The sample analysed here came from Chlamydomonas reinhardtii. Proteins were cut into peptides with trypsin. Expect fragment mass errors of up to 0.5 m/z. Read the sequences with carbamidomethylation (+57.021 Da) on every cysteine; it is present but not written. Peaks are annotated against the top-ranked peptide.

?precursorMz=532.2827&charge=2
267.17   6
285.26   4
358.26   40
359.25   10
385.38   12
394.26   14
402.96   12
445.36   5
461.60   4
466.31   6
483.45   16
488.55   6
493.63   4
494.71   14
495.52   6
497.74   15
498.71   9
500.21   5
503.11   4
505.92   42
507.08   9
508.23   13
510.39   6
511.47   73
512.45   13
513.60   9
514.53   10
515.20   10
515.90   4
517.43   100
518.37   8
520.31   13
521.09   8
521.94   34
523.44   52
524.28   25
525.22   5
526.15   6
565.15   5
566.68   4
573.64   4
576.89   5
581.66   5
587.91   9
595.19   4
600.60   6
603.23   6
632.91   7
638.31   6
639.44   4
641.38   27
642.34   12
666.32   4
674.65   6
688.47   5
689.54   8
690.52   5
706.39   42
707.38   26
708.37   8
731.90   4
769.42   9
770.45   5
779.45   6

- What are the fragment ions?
  358.26 [y3 +PNK] | 641.38 [y6 +PAD] | 769.42 [y7 +K] | 385.38 [y7^2] | 520.31 [b4] | 706.39 [b6 +AD] | 688.47 [b6-H2O] | 267.17 [a2] | 523.44 [precursor-H2O^2] | 359.25 [y3+i] | 642.34 [y6+i] | 770.45 [y7+i]

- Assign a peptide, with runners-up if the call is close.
  FFKPADPNK
Estimated probability: 90%
Not ruled out: n/a

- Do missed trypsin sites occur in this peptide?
  Zero missed sites.

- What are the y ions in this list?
  y3, y6 and y7.

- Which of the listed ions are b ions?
  b4 and b6.